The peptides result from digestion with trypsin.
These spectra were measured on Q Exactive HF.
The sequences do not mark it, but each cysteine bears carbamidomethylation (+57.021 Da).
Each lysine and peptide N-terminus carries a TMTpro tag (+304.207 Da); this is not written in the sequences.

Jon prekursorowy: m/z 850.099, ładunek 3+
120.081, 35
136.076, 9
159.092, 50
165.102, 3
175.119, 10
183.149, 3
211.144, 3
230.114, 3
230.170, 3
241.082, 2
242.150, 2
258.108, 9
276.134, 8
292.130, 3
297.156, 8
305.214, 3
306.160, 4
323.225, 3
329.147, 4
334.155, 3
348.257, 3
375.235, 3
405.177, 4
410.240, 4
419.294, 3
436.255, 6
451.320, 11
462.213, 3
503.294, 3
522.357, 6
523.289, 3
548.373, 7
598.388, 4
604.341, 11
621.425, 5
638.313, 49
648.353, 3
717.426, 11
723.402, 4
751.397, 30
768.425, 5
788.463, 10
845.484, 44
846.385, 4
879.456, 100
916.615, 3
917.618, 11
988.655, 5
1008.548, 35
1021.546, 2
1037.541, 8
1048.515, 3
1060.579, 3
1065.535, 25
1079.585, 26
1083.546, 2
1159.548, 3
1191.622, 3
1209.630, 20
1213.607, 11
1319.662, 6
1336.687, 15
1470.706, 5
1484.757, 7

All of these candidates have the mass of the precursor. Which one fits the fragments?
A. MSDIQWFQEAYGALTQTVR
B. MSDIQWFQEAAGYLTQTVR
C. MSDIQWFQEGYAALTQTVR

Answer: A
Matching b and y ions: 16 for A, 14 for B and 14 for C.

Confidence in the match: 0.99
Peak annotations:
- Imm-F, 120.081
- Imm-Y, 136.076
- Imm-W, 159.092
- y1, 175.119
- internal-TQ, 230.114
- internal-IQ, 242.150
- internal-QE, 258.108
- internal-FQ, 276.134
- internal-AYG, 292.130
- tag ion, 305.214
- internal-WF-CO, 306.160
- internal-QEA, 329.147
- internal-WF, 334.155
- y3, 375.235
- internal-FQE, 405.177
- b1, 436.255
- internal-QWF, 462.213
- y4, 503.294
- b2, 523.289
- y5, 604.341
- b3, 638.313
- y6, 717.426
- a4, 723.402
- b4, 751.397
- y7, 788.463
- y8, 845.484
- b5, 879.456
- y9, 1008.548
- a6, 1037.541
- b6-NH3, 1048.515
- b6, 1065.535
- y10, 1079.585
- y12-NH3, 1319.662
- y12, 1336.687